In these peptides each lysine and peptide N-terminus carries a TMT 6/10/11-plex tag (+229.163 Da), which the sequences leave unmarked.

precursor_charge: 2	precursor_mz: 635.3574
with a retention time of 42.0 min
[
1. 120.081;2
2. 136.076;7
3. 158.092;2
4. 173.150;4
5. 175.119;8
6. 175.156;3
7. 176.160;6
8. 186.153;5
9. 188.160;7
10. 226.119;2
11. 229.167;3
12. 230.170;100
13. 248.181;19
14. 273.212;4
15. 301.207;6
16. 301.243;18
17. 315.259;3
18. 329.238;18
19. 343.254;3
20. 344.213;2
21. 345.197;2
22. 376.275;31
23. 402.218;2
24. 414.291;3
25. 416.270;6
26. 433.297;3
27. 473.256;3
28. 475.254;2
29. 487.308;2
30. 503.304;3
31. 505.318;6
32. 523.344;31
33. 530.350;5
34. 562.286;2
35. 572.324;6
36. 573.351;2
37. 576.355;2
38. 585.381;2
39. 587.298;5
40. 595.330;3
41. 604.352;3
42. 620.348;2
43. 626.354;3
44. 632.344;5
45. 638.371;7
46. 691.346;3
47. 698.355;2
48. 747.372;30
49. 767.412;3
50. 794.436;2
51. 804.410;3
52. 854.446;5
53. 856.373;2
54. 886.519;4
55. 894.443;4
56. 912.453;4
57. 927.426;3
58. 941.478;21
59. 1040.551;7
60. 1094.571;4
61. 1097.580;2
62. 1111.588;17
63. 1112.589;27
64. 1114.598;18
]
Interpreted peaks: F immonium = 120.081, cleaved tag = 230.170, a1 = 301.243, b1 = 329.238, y1 = 376.275, b2 = 416.270, b3 = 503.304, y2 = 523.344, a4 = 604.352, precursor-H2O++ = 626.354, b4 = 632.344, y3 = 638.371, b5 = 747.372, y4 = 767.412, y5 = 854.446, b6 = 894.443, y6 = 941.478
Possible identities:
1) VSSEDFK | 99%
Modifications: only the fixed ones; Molecular formula: C51[13C]8H94N10[15N]2O18; Theoretical neutral mass: 1268.7018 Da; Precursor mass error: -1.2 ppm; Bonds covered: 6 of 6; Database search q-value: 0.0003; Residues the ladder does not order: none

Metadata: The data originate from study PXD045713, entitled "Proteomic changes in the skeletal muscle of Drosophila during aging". Organism: Drosophila melanogaster. Experimental condition: run type: fraction series; strain: w1118; material: thorax (skeletal muscle), male; mixed conditions: age 1 week and 8 weeks; fraction: 13. The digestion used trypsin. The fragmentation method was HCD, and the measurements were made on Orbitrap Fusion.